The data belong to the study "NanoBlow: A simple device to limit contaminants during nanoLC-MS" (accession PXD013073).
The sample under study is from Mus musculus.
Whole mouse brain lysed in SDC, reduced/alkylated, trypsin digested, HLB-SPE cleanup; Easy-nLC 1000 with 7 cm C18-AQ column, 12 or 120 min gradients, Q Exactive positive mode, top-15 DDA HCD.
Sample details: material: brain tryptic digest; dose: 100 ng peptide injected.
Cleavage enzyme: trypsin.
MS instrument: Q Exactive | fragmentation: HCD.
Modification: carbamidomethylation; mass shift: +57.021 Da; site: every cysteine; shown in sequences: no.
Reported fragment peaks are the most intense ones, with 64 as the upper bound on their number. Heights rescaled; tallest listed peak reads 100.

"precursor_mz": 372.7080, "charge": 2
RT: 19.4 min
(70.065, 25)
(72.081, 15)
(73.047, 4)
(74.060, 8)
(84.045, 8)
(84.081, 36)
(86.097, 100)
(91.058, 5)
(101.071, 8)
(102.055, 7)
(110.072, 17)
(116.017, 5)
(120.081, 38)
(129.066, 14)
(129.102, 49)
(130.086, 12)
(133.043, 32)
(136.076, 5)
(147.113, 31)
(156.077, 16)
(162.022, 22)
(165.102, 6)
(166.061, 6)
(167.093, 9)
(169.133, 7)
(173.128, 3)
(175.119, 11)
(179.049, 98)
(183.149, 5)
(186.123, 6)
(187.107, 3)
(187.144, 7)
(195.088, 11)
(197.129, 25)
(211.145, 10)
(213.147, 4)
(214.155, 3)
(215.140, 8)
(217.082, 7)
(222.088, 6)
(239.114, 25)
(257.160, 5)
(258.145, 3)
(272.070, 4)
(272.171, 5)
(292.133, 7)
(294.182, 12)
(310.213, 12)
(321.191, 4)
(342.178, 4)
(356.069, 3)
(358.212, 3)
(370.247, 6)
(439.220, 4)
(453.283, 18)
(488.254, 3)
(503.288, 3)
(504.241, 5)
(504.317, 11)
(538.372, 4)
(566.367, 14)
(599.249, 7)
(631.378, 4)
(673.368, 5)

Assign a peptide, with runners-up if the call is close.
#1 AGKPVIC [90%]

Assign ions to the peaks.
{"y1": 179.049, "y2": 292.133, "y4": 488.254, "y6": 673.368, "b2": 129.066, "b3": 257.160, "b5": 453.283, "b6": 566.367, "a2": 101.071, "a6": 538.372, "int. PVI": 310.213, "Imm-P": 70.065, "Imm-V": 72.081, "Imm-K-NH3": 84.081, "Imm-L/I": 86.097, "Imm-C(cam)": 133.043}